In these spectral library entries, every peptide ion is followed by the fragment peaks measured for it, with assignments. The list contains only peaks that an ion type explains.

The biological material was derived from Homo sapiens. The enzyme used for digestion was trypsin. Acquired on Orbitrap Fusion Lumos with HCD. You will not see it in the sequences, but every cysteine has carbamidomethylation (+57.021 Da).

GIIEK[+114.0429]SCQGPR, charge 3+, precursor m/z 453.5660
• 143.117 | 100 a2
• 171.112 | 16 b2
• 215.139 | 17 IE-CO internal
• 243.133 | 13 IE internal
• 329.193 | 50 y3
• 457.251 | 30 y4
• 473.730 | 26 y7++
• 485.271 | 12 IEK[+114.0429] internal
• 529.243 | 20 y8-H2O++
• 617.280 | 11 y5
• 704.313 | 64 y6
• 946.450 | 35 y7
Confidence: secure